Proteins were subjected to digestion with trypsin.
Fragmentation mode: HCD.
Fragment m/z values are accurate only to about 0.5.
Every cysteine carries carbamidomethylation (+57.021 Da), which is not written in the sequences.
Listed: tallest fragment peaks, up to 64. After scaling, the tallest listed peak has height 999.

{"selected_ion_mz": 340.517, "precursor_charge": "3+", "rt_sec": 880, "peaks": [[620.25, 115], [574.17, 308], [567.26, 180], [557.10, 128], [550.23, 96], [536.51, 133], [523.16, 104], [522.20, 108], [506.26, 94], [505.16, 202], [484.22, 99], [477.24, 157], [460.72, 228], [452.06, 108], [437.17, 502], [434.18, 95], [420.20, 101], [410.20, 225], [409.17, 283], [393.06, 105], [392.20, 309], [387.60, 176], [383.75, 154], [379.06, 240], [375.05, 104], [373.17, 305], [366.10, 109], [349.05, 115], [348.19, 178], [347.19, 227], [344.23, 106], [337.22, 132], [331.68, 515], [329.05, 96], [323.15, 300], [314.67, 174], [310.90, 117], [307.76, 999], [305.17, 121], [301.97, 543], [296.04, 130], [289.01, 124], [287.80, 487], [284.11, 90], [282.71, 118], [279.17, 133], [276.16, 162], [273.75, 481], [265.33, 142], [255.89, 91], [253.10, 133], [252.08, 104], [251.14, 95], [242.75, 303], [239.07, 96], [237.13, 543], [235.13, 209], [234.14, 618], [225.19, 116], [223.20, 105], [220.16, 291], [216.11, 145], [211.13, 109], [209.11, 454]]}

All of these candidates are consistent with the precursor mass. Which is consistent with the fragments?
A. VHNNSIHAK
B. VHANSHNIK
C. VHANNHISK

The answer is C.

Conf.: high, 99%
Labelled peaks:
mz,ion
234.14,y2
347.19,y3
484.22,y4
242.75,y4++
392.20,y7++
460.72,y8++
307.76,y8+++
237.13,b2
337.22,b6++
437.17,b8++
209.11,a2